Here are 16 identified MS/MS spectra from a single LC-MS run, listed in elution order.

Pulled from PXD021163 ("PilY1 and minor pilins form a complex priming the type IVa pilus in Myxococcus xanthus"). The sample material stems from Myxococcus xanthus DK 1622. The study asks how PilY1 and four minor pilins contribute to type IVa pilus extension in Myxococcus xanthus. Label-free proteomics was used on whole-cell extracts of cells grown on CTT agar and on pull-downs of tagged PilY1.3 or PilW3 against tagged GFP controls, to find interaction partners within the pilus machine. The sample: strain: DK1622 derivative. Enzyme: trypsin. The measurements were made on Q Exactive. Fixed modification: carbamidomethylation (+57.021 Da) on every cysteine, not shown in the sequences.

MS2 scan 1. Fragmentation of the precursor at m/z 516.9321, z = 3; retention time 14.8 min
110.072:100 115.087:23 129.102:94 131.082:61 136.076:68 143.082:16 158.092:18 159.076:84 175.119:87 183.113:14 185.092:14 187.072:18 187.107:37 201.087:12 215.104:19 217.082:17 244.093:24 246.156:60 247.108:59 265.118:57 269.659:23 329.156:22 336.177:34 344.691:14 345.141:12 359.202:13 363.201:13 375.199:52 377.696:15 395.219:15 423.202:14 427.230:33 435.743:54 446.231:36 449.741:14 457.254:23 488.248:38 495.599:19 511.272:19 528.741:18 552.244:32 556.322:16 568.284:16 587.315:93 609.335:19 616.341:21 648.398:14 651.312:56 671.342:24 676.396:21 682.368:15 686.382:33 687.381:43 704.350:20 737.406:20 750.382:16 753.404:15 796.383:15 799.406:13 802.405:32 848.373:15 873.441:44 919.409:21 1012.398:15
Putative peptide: RGDKVDQVVETM(ox)R
Probability: 0.99
Theoretical neutral mass: 1547.7726 Da | Source protein: Cystathionine beta-synthase (MXAN_2041, Q1DAQ3)
Fragment matches: y1-NH3 at 158.092 | y1 at 175.119 | b5-H2O²⁺ at 269.659 | b3 at 329.156 | b6²⁺ at 336.177 | y3-CH4SO at 359.202 | y3 at 423.202 | b8²⁺ at 449.741 | b4 at 457.254 | y4-CH4SO at 488.248 | parent-CH4SO³⁺ at 495.599 | y4 at 552.244 | b5 at 556.322 | y5-CH4SO at 587.315 | y5 at 651.312 | b6 at 671.342 | y6-CH4SO at 686.382 | y6 at 750.382 | b7 at 799.406

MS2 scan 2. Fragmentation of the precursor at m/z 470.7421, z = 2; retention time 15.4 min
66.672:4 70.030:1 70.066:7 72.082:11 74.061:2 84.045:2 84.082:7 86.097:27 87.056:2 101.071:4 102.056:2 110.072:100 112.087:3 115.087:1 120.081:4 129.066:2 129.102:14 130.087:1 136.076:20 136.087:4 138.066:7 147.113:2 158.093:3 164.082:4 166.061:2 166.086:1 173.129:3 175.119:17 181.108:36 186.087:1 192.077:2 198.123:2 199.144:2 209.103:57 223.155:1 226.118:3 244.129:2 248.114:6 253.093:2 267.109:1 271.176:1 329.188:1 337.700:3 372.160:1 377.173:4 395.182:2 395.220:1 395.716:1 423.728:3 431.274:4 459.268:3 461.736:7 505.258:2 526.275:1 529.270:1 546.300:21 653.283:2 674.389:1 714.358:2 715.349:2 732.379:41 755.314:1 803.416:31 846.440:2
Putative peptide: HAWSGNIR
Probability: 0.98
Theoretical neutral mass: 939.4675 Da | Source protein: Sigma-54 dependent transcriptional regulator, Fis family (MXAN_5048, Q1D2C0)
Fragment matches: imm(L/I) at 86.097 | imm(N) at 87.056 | imm(H) at 110.072 | imm(R-NH3) at 112.087 | y1-NH3 at 158.093 | y1 at 175.119 | a2 at 181.108 | b2 at 209.103 | y2-NH3 at 271.176 | b3-H2O at 377.173 | b3 at 395.182 | y4 at 459.268 | parent-H2O²⁺ at 461.736 | y5-NH3 at 529.270 | y5 at 546.300 | b6 at 653.283 | y6-NH3 at 715.349 | y6 at 732.379 | y7 at 803.416

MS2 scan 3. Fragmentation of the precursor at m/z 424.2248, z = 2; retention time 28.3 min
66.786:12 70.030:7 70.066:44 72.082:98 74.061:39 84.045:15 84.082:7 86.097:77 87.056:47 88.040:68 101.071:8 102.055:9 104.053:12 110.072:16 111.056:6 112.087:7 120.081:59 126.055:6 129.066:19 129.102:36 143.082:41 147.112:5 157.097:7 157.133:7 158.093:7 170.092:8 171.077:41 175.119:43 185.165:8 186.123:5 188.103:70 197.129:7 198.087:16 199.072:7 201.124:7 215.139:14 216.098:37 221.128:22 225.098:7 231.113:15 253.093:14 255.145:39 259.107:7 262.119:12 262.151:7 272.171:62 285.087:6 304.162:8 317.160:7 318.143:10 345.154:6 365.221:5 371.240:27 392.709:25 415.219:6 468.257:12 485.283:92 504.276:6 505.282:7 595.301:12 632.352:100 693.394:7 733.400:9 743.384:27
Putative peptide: NTFNVPR
Probability: 0.99
Theoretical neutral mass: 846.4348 Da | Source protein: Translation initiation factor IF-2 (infB, Q1DAM6)
Fragment matches: imm(P) at 70.066 | imm(V) at 72.082 | imm(T) at 74.061 | a1 at 87.056 | imm(R-NH3) at 112.087 | imm(F) at 120.081 | y1-NH3 at 158.093 | y1 at 175.119 | a2 at 188.103 | internal VP at 197.129 | b2-H2O at 198.087 | b2-NH3 at 199.072 | b2 at 216.098 | y2-NH3 at 255.145 | internal FN at 262.119 | y2 at 272.171 | b3-H2O at 345.154 | y3 at 371.240 | parent-H2O²⁺ at 415.219 | y4-NH3 at 468.257 | y4 at 485.283 | y5 at 632.352 | y6 at 733.400

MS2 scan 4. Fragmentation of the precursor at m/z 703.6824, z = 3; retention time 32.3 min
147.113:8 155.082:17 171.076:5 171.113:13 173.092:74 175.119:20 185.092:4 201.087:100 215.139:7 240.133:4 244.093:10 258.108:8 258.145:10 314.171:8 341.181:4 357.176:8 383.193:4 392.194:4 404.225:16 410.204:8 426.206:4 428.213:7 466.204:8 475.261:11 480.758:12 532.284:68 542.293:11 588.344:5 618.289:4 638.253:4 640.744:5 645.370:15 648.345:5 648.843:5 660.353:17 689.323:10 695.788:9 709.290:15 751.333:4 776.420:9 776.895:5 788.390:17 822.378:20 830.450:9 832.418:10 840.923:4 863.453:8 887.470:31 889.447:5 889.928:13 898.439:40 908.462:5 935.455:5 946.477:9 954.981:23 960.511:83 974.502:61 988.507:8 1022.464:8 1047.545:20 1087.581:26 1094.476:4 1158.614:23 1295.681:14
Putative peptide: AELDQEQHAISGQGLGAQTR
Probability: 0.99
Theoretical neutral mass: 2108.0247 Da | Source protein: Uncharacterized protein (MXAN_4413, Q1D439)
Fragment matches: a2 at 173.092 | y1 at 175.119 | b2 at 201.087 | internal DQ at 244.093 | internal QE at 258.108 | b3 at 314.171 | internal LDQ at 357.176 | y3 at 404.225 | internal EQHA at 466.204 | y4 at 475.261 | y5 at 532.284 | y6 at 645.370 | y13²⁺ at 648.345 | y13²⁺ M+1 at 648.843 | y15²⁺ at 776.895 | y8 at 830.450 | y16-NH3²⁺ at 832.418 | y16²⁺ at 840.923 | y9 at 887.470 | y17-NH3²⁺ at 889.928 | y17²⁺ at 898.439 | y18²⁺ at 954.981 | y10 at 974.502 | b9 at 1022.464 | y11 at 1087.581 | y12 at 1158.614 | y13 at 1295.681
Probably mixed in: LGSTSPSSTALTAGR/2 at m/z 703.37, with b2 at 171.113 | b3 at 258.145 | y6 at 588.344 | y9 at 863.453 | y10 at 960.511 | y11 at 1047.545

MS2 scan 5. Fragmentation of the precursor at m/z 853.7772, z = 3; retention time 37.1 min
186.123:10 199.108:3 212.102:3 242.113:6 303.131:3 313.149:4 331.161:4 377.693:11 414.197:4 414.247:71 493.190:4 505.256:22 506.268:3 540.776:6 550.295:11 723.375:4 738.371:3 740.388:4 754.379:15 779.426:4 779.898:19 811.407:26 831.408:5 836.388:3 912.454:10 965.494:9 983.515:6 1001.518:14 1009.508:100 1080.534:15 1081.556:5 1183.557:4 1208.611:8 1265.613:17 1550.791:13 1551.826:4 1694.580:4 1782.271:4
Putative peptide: ASTAGKPSLTSPPVGGAAPTGPQDPAAR
Probability: 0.90
Theoretical neutral mass: 2558.3089 Da | Source protein: Uncharacterized protein (MXAN_7390, Q1CVS6)
Fragment matches: internal GK at 186.123 | internal PT at 199.108 | b3-H2O at 242.113 | b4-H2O at 313.149 | b4 at 331.161 | y7²⁺ at 377.693 | y4 at 414.247 | y10²⁺ at 505.256 | y11²⁺ at 540.776 | b17²⁺ at 740.388 | y7 at 754.379 | y17²⁺ at 779.898 | y8 at 811.407 | y9 at 912.454 | y21-NH3²⁺ at 965.494 | b11-H2O at 983.515 | b11 at 1001.518 | y10 at 1009.508 | y11 at 1080.534 | b12-NH3 at 1081.556 | y13 at 1208.611 | y14 at 1265.613 | b18 at 1550.791

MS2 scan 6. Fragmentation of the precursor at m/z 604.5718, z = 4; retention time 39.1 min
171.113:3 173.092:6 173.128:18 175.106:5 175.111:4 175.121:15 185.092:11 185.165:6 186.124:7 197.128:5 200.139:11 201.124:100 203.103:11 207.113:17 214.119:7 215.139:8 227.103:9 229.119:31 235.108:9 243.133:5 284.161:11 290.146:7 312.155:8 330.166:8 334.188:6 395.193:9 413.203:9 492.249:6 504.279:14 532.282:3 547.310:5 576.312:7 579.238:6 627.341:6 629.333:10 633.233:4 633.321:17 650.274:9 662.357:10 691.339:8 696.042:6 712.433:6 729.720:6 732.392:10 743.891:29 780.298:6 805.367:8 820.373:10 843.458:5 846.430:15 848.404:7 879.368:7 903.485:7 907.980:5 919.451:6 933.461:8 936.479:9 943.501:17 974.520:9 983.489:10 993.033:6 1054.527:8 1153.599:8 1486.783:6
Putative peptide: DLTTVAEAKPHVVAHNVETVER
Probability: 0.99
Theoretical neutral mass: 2414.2554 Da | Source protein: Lipoyl synthase (lipA, Q1D4N0)
Fragment matches: internal VA at 171.113 | internal TT-CO at 175.106 | y1 at 175.121 | internal TT-H2O at 185.092 | internal NV-CO at 186.124 | internal LT-H2O at 197.128 | internal AK at 200.139 | a2 at 201.124 | internal TT at 203.103 | internal NV at 214.119 | internal LT at 215.139 | b2 at 229.119 | b3-H2O at 312.155 | b3 at 330.166 | internal PHV at 334.188 | b4-H2O at 413.203 | y8²⁺ at 492.249 | y4 at 504.279 | y17³⁺ at 629.333 | y5 at 633.321 | y18³⁺ at 662.357 | y19³⁺ at 696.042 | y20³⁺ at 729.720 | y6 at 732.392 | y13²⁺ at 743.891 | y15²⁺ at 843.458 | y7 at 846.430 | y16²⁺ at 907.980 | y17²⁺ at 943.501 | y8 at 983.489 | y18²⁺ at 993.033 | y9 at 1054.527 | y10 at 1153.599 | y13 at 1486.783

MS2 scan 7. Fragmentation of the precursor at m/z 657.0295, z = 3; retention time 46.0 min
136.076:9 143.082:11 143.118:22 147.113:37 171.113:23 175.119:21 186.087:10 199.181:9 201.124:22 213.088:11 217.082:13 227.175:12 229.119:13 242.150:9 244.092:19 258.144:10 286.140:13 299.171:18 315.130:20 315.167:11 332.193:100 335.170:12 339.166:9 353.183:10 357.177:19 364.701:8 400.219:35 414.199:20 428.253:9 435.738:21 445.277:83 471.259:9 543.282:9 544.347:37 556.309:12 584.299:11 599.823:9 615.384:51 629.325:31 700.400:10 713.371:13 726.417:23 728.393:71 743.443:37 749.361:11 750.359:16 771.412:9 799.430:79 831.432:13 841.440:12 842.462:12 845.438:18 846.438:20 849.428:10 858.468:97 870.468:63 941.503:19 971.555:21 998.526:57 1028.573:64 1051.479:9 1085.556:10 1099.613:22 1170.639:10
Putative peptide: KVAESGGVAAAGLDQAVIGQK
Probability: 0.99
Theoretical neutral mass: 1968.0640 Da | Source protein: Efflux transporter, RND family, MFP subunit (MXAN_2968, Q1D846)
Fragment matches: internal AA at 143.082 | internal VA-CO at 143.118 | y1 at 147.113 | internal VA at 171.113 | internal GQ at 186.087 | internal LD-CO at 201.124 | internal ES at 217.082 | internal LD at 229.119 | internal VAA at 242.150 | internal DQ at 244.092 | b5²⁺ at 258.144 | internal GLD at 286.140 | internal QAV at 299.171 | internal DQA at 315.130 | b7²⁺ at 315.167 | y3 at 332.193 | internal LDQ at 357.177 | b8²⁺ at 364.701 | b9²⁺ at 400.219 | internal GLDQ at 414.199 | b4 at 428.253 | b10²⁺ at 435.738 | y4 at 445.277 | b11²⁺ at 471.259 | y5 at 544.347 | b13²⁺ at 556.309 | y6 at 615.384 | b7 at 629.325 | a8 at 700.400 | b16²⁺ at 713.371 | y7-NH3 at 726.417 | b8 at 728.393 | y7 at 743.443 | y17²⁺ at 771.412 | b9 at 799.430 | y8-NH3 at 841.440 | y8 at 858.468 | b10 at 870.468 | b11 at 941.503 | y9 at 971.555 | b12 at 998.526 | y10 at 1028.573 | y11 at 1099.613 | y12 at 1170.639

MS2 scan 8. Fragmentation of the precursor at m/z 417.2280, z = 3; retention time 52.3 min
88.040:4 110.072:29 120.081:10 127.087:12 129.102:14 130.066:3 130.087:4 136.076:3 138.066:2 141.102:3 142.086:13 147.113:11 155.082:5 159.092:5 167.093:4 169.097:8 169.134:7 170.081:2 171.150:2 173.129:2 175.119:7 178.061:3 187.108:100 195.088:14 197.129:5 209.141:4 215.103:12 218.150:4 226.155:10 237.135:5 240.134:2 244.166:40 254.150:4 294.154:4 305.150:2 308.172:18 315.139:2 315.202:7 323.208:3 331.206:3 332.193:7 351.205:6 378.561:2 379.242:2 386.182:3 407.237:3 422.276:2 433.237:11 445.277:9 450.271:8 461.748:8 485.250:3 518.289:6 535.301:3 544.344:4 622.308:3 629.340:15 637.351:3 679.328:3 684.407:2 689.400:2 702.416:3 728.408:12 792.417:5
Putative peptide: DVLGHVGAWAPK
Probability: 0.99
Theoretical neutral mass: 1248.6615 Da | Source protein: Aminotransferase, class I (MXAN_0531, Q1DEX3)
Fragment matches: a1 at 88.040 | imm(H) at 110.072 | y1-H2O at 129.102 | y1-NH3 at 130.087 | internal AP-CO at 141.102 | y1 at 147.113 | imm(W) at 159.092 | internal GH-CO at 167.093 | internal AP at 169.097 | a2 at 187.108 | internal GH at 195.088 | internal HV-CO at 209.141 | b2 at 215.103 | y2-H2O at 226.155 | internal HV at 237.135 | y2 at 244.166 | internal GHV at 294.154 | internal LGH at 308.172 | y3 at 315.202 | internal GAWA at 386.182 | internal VLGH at 407.237 | y8²⁺ at 433.237 | y9²⁺ at 461.748 | y10²⁺ at 518.289 | y6 at 629.340 | y7 at 728.408

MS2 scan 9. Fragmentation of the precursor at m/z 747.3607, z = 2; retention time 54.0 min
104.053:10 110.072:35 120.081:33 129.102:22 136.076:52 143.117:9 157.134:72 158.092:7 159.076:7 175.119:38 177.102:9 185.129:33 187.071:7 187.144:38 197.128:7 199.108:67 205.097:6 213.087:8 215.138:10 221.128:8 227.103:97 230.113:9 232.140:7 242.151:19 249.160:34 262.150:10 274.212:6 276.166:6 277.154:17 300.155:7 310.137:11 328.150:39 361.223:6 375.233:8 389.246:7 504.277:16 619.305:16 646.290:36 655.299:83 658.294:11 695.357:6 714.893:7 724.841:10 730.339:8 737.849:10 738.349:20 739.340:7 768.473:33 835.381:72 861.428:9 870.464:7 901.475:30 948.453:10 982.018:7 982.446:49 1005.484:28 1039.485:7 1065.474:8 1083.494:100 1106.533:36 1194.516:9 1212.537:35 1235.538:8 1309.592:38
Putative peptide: ALPETFSEDELSR
Probability: 0.99
Theoretical neutral mass: 1492.7046 Da | Source protein: Permease (MXAN_1604, Q1DBW7)
Fragment matches: imm(F) at 120.081 | a2 at 157.134 | y1-NH3 at 158.092 | y1 at 175.119 | b2 at 185.129 | internal PE-CO at 199.108 | internal PE at 227.103 | y2 at 262.150 | internal PET-H2O at 310.137 | internal PET at 328.150 | y3 at 375.233 | y4 at 504.277 | y5 at 619.305 | y11-H2O²⁺ at 646.290 | y11²⁺ at 655.299 | y6-H2O at 730.339 | parent-H2O²⁺ at 738.349 | y7 at 835.381 | y8 at 982.446 | y9-H2O at 1065.474 | y9 at 1083.494 | y10-H2O at 1194.516 | y10 at 1212.537 | y11 at 1309.592
Probably mixed in: ALGFTGSDEEVITR/2 at m/z 747.88, with b3 at 242.151 | y2 at 276.166 | y7 at 861.428 | y9 at 1005.484 | y10 at 1106.533

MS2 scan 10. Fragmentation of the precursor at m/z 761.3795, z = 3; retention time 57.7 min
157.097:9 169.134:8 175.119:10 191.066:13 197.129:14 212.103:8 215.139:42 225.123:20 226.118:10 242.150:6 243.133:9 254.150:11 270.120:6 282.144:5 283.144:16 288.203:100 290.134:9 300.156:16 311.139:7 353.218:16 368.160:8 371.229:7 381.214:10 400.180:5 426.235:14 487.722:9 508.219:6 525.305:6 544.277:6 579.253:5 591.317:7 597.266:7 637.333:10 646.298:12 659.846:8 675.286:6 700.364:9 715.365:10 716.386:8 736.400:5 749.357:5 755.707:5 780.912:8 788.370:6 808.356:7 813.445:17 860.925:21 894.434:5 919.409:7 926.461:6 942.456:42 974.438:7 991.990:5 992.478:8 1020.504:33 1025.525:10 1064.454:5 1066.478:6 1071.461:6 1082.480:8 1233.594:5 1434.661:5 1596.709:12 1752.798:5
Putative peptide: ELGVYCEIHRPDLPAEDIR
Probability: 0.99
Theoretical neutral mass: 2281.1161 Da | Source protein: GMP synthase [glutamine-hydrolyzing] (guaA, Q1D5W6)
Fragment matches: internal GV at 157.097 | y1 at 175.119 | a2 at 215.139 | b2-H2O at 225.123 | b2 at 243.133 | b3-H2O at 282.144 | y2 at 288.203 | b3 at 300.156 | b4-H2O at 381.214 | b5-H2O at 544.277 | y10²⁺ at 591.317 | y11²⁺ at 659.846 | y6 at 700.364 | y12²⁺ at 716.386 | parent-NH3³⁺ at 755.707 | y13²⁺ at 780.912 | y7 at 813.445 | y14²⁺ at 860.925 | y15²⁺ at 942.456 | y16²⁺ at 991.990 | y17²⁺ at 1020.504 | y9 at 1025.525

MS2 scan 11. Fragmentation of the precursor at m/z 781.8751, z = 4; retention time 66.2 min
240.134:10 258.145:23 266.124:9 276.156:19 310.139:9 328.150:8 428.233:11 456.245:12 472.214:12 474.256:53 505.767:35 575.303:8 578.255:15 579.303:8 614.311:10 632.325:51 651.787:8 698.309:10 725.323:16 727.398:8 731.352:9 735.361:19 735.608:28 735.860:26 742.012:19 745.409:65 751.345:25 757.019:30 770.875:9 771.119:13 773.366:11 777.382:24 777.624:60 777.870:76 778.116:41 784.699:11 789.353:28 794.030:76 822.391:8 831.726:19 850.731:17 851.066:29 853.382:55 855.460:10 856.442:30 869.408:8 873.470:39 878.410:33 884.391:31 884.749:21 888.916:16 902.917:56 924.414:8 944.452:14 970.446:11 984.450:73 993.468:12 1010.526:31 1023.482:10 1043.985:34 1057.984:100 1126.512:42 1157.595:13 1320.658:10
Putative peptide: GEERPEADRDFFQQVYFHQLGTPTEK
Probability: 0.99
Theoretical neutral mass: 3123.4686 Da | Source protein: prolyl oligopeptidase (MXAN_3129, Q1D7P1)
Fragment matches: y2-H2O at 258.145 | internal HQ at 266.124 | y2 at 276.156 | internal PTE-H2O at 310.139 | internal PTE at 328.150 | y8-H2O²⁺ at 428.233 | y4-H2O at 456.245 | b4 at 472.214 | y4 at 474.256 | y9²⁺ at 505.767 | y5 at 575.303 | b10²⁺ at 578.255 | y10²⁺ at 579.303 | y6-H2O at 614.311 | y6 at 632.325 | b11²⁺ at 651.787 | b6 at 698.309 | b12²⁺ at 725.323 | y7-H2O at 727.398 | y24⁴⁺ at 735.361 | y24⁴⁺ M+1 at 735.608 | y24⁴⁺ M+2 at 735.860 | y7 at 745.409 | b18³⁺ at 751.345 | parent-NH3⁴⁺ at 777.624 | parent-NH3⁴⁺ M+1 at 777.870 | parent-NH3⁴⁺ M+2 at 778.116 | b13²⁺ at 789.353 | b19³⁺ at 794.030 | b20³⁺ at 831.726 | b21³⁺ at 850.731 | b21³⁺ M+1 at 851.066 | b14²⁺ at 853.382 | y8-H2O at 855.460 | y8-NH3 at 856.442 | y8 at 873.470 | b15²⁺ at 902.917 | b16²⁺ at 984.450 | b25³⁺ at 993.468 | y9 at 1010.526 | b17²⁺ at 1057.984 | b18²⁺ at 1126.512 | y10 at 1157.595 | y11 at 1320.658

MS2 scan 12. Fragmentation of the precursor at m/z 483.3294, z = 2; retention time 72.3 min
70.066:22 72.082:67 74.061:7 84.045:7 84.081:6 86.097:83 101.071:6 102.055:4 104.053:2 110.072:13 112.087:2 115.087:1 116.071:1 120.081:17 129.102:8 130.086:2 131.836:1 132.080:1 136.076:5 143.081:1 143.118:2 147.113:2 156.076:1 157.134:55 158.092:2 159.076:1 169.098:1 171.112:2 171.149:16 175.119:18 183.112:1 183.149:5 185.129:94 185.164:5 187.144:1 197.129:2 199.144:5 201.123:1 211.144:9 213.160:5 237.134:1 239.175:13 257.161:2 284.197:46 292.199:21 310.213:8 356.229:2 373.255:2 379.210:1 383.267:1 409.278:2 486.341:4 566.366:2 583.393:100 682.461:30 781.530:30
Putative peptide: ALVVPLVVR
Probability: 0.99
Theoretical neutral mass: 964.6433 Da | Source protein: Ribonuclease J (rnj, Q1DC87)
Fragment matches: imm(P) at 70.066 | imm(V) at 72.082 | imm(L/I) at 86.097 | imm(R-NH3) at 112.087 | a2 at 157.134 | y1-NH3 at 158.092 | internal VV-CO at 171.149 | y1 at 175.119 | internal PL-CO at 183.149 | b2 at 185.129 | internal LV-CO at 185.164 | internal VP at 197.129 | internal VV at 199.144 | internal PL at 211.144 | internal LV at 213.160 | y2-NH3 at 257.161 | b3 at 284.197 | y5²⁺ at 292.199 | internal VPL at 310.213 | y3-NH3 at 356.229 | y3 at 373.255 | b4 at 383.267 | internal LVVP at 409.278 | y4 at 486.341 | y5-NH3 at 566.366 | y5 at 583.393 | y6 at 682.461 | y7 at 781.530

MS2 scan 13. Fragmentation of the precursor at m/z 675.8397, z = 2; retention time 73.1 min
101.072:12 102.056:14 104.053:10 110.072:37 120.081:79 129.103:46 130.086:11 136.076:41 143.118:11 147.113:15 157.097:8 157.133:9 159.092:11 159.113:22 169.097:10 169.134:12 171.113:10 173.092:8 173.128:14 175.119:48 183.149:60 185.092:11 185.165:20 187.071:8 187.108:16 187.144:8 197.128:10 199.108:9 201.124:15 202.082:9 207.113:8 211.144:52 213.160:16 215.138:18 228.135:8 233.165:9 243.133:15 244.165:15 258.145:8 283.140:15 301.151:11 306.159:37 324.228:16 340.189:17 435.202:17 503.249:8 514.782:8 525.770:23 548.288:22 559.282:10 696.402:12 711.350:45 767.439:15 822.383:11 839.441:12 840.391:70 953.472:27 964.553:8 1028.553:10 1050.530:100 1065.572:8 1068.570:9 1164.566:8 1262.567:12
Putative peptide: VSNPIEYIEMR
Probability: 0.99
Theoretical neutral mass: 1349.6649 Da | Source protein: Terpene synthase (MXAN_6247, Q1CYZ7)
Fragment matches: imm(E) at 102.056 | imm(M) at 104.053 | imm(Y) at 136.076 | a2 at 159.113 | b2-H2O at 169.097 | y1 at 175.119 | internal PI-CO at 183.149 | b2 at 187.108 | internal SN at 202.082 | internal PI at 211.144 | internal IE-CO at 215.138 | internal IE at 243.133 | b3-H2O at 283.140 | b3 at 301.151 | y2 at 306.159 | internal PIE at 340.189 | y3 at 435.202 | internal PIEY at 503.249 | y8²⁺ at 525.770 | y4 at 548.288 | y5 at 711.350 | y6-H2O at 822.383 | y6 at 840.391 | y7 at 953.472 | y8 at 1050.530 | y9 at 1164.566

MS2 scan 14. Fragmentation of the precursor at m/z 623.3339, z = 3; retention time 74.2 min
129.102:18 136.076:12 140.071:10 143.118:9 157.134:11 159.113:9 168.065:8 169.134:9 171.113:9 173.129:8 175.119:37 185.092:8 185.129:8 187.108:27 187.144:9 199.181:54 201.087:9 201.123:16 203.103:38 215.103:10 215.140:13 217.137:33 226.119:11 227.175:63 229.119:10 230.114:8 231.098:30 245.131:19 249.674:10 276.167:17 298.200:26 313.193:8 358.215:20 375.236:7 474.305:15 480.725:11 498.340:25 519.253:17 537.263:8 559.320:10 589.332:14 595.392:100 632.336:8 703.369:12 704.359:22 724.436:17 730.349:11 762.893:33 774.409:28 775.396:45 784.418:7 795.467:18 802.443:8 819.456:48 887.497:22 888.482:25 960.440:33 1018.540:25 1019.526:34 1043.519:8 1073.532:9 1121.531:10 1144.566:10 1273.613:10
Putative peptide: TEAERPFELAEPPLLR
Probability: 0.90
Theoretical neutral mass: 1866.9840 Da | Source protein: Non-ribosomal peptide synthase (MXAN_4601, Q1D3K4)
Fragment matches: y1 at 175.119 | a2 at 203.103 | b2 at 231.098 | y4²⁺ at 249.674 | y5²⁺ at 298.200 | b8²⁺ at 480.725 | y4 at 498.340 | b9²⁺ at 537.263 | y5 at 595.392 | y6 at 724.436 | y7 at 795.467 | y14²⁺ at 819.456 | b8 at 960.440 | b9 at 1073.532 | b10 at 1144.566 | b11 at 1273.613

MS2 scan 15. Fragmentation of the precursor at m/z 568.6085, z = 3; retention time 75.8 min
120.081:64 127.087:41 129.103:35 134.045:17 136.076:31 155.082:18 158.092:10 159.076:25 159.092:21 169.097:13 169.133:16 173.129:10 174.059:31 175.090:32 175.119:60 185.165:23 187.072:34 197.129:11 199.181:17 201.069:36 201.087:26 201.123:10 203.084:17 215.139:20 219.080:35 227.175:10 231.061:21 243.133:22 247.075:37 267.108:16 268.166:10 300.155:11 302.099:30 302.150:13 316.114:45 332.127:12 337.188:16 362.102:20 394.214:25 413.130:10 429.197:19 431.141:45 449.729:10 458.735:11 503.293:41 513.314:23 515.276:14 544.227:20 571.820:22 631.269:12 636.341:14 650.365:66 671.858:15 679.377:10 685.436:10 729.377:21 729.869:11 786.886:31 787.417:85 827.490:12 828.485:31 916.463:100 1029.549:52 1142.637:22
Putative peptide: MDDAELIEHFTQVR
Probability: 0.99
Theoretical neutral mass: 1702.7985 Da | Source protein: DNA-3-methyladenine glycosylase II (MXAN_1556, Q1DC15)
Fragment matches: imm(F) at 120.081 | y1-NH3 at 158.092 | internal DA-CO at 159.076 | y1 at 175.119 | internal DA at 187.072 | internal LI-CO at 199.181 | internal AE at 201.087 | internal EL-CO at 215.139 | a2 at 219.080 | internal LI at 227.175 | internal DD at 231.061 | internal EL at 243.133 | b2 at 247.075 | internal EH at 267.108 | internal DDA at 302.099 | internal DAE at 316.114 | b3 at 362.102 | y6²⁺ at 394.214 | internal DAEL at 429.197 | internal DDAE at 431.141 | y7-H2O²⁺ at 449.729 | y7²⁺ at 458.735 | y4 at 503.293 | y8²⁺ at 515.276 | y9²⁺ at 571.820 | y10²⁺ at 636.341 | y5 at 650.365 | y11²⁺ at 671.858 | y12²⁺ at 729.377 | y13²⁺ at 786.886 | y6 at 787.417 | y7 at 916.463 | y8 at 1029.549 | y9 at 1142.637

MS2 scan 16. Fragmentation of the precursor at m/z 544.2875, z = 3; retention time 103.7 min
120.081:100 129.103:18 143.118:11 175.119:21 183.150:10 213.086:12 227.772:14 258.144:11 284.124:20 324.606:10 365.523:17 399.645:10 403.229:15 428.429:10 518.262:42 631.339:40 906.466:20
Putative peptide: SGLAPDALGAFLDEVR
Probability: 0.90
Theoretical neutral mass: 1629.8362 Da | Source protein: Pyridoxal phosphate homeostasis protein (MXAN_2641, Q1D913)
Fragment matches: imm(F) at 120.081 | y1 at 175.119 | internal PD at 213.086 | b3 at 258.144 | internal APD at 284.124 | y3 at 403.229 | y5 at 631.339 | y8 at 906.466